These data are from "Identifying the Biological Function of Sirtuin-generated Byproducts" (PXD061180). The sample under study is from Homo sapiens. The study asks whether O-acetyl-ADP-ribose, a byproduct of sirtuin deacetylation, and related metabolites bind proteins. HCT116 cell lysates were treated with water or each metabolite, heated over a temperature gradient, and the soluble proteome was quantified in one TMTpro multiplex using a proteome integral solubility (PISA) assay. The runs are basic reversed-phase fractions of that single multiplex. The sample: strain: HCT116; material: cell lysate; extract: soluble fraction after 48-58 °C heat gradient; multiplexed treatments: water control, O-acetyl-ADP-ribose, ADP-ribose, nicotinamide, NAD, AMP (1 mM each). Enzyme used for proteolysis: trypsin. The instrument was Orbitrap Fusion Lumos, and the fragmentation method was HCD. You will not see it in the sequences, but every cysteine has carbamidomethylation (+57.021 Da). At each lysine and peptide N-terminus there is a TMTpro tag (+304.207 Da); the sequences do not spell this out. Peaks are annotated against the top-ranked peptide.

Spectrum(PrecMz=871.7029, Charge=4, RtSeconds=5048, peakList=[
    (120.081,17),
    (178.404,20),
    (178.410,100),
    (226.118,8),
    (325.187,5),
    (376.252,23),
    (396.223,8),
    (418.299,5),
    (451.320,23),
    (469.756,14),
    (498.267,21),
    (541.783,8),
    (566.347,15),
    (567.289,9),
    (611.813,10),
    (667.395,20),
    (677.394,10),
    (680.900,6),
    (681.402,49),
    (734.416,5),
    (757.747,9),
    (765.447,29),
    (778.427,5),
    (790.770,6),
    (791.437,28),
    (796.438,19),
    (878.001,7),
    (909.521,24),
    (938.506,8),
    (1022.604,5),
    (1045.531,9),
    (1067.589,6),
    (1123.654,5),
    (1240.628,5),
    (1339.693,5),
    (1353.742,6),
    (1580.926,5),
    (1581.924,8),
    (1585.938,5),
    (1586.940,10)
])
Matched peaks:
- 451.320: y1+
- 566.347: y2+
- 667.395: y3+
- 796.438: y4+
- 909.521: y5+
- 1022.604: y6+
- 1123.654: y7+
- 1353.742: y9+
- 376.252: b1+
- 677.394: b4+
- 734.416: b5+
- 791.437: b6+
- 938.506: b7+
- 1240.628: b11+
- 1339.693: b12+
- 778.427: y4-H2O+
- 120.081: immonium F
Peptide candidates: {"APGFGGFGSSAVSGGSTAAM(ox)ITETIIETDK": "99%"}
Modified residues: oxidation on M20; Molecular formula: C139[13C]14H245N33[15N]4O52S; Theoretical neutral mass: 3482.7736 Da; Precursor error: +2.5 ppm; Explained intensity: 38%; Bond coverage: 15 of 29; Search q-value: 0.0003; Protein: Coatomer subunit delta (ARCN1, P48444); Position in protein: 180-209; Order taken from the database: P2-F4, G8-A11, S13-I21, T22-E23